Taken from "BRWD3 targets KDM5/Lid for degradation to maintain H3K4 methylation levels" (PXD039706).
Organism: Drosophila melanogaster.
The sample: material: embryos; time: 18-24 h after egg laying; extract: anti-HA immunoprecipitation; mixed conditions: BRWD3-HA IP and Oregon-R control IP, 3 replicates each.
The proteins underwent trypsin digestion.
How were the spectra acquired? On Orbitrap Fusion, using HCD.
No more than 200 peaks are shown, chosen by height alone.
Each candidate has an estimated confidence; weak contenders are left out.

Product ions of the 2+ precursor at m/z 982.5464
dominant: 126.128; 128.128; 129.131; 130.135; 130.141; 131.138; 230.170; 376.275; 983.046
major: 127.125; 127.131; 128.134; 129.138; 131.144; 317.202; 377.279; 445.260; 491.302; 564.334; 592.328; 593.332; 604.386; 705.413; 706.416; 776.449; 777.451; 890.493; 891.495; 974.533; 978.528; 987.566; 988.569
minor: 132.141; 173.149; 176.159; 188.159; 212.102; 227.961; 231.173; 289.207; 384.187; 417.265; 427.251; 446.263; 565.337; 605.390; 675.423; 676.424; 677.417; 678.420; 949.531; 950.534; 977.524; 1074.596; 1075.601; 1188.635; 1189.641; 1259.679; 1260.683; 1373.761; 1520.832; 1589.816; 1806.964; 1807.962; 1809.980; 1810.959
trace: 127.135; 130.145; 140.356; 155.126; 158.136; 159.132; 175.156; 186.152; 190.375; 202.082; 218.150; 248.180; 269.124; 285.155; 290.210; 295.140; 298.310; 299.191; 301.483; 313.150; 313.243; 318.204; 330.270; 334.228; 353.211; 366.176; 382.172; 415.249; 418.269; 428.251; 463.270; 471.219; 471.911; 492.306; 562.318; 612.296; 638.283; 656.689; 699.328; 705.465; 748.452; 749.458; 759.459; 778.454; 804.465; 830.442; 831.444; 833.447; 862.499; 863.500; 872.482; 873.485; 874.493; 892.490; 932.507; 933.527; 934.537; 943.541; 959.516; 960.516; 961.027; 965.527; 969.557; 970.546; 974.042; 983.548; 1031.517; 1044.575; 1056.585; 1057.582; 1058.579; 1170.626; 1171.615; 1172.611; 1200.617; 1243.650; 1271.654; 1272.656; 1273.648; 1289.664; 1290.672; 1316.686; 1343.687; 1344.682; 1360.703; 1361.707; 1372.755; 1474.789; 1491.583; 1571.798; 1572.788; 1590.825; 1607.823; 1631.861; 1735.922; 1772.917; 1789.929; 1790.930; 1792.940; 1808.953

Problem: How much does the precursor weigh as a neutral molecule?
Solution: Neutral mass: 1963.078 Da; formula: (m/z − 1.00728) × 2.

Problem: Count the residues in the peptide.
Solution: Number of residues: 14.

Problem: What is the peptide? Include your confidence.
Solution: [TMT6plex]-SQFLANSPNTALDK[TMT6plex]
Match confidence: 0.99

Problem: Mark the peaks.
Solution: [(126.128, "reporter ion"), (127.125, "reporter ion"), (127.131, "reporter ion"), (127.135, "reporter ion"), (128.128, "reporter ion"), (128.134, "reporter ion"), (129.131, "reporter ion"), (129.138, "reporter ion"), (130.135, "reporter ion"), (130.141, "reporter ion"), (130.145, "reporter ion"), (131.138, "reporter ion"), (131.144, "reporter ion"), (132.141, "reporter ion isotope"), (202.082, "internal NS"), (212.102, "internal PN"), (230.170, "whole tag"), (231.173, "whole tag isotope"), (289.207, "a1"), (290.210, "a1 isotope"), (295.140, "internal PNT-H2O"), (313.150, "internal PNT"), (317.202, "b1"), (318.204, "b1 isotope"), (376.275, "y1"), (377.279, "y1 isotope"), (384.187, "internal PNTA"), (417.265, "a2"), (418.269, "a2 isotope"), (427.251, "b2-H2O"), (428.251, "b2-H2O isotope"), (445.260, "b2"), (446.263, "b2 isotope"), (491.302, "y2"), (492.306, "y2 isotope"), (564.334, "a3"), (565.337, "a3 isotope"), (592.328, "b3"), (593.332, "b3 isotope"), (604.386, "y3"), (605.390, "y3 isotope"), (612.296, "internal PNTALD"), (675.423, "y4"), (676.424, "y4 isotope"), (677.417, "a4"), (678.420, "a4 isotope"), (705.413, "b4"), (706.416, "b4 isotope"), (748.452, "a5"), (749.458, "a5 isotope"), (776.449, "b5"), (777.451, "b5 isotope"), (778.454, "b5 2nd isotope"), (862.499, "a6"), (863.500, "a6 isotope"), (872.482, "b6-H2O"), (873.485, "y6-NH3"), (874.493, "y6-NH3 isotope"), (890.493, "b6"), (891.495, "b6 isotope"), (949.531, "a7"), (950.534, "a7 isotope"), (959.516, "b7-H2O"), (960.516, "b7-H2O isotope"), (969.557, "y7-H2O"), (970.546, "y7-NH3"), (977.524, "b7"), (978.528, "b7 isotope"), (987.566, "y7"), (988.569, "y7 isotope"), (1259.679, "y10"), (1271.654, "b10-H2O"), (1272.656, "b10-H2O isotope"), (1289.664, "b10"), (1290.672, "b10 isotope"), (1343.687, "b11-NH3"), (1344.682, "b11-NH3 isotope"), (1360.703, "b11"), (1361.707, "b11 isotope"), (1372.755, "y11"), (1571.798, "b13-NH3"), (1572.788, "b13-NH3 isotope")]

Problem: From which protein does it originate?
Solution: Glutamine synthetase 1, mitochondrial (Gs1, P20477), residues 33 to 46.

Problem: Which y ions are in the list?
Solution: y1, y2, y3, y4, y7, y10 and y11.

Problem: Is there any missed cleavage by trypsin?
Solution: Missed cleavages: none.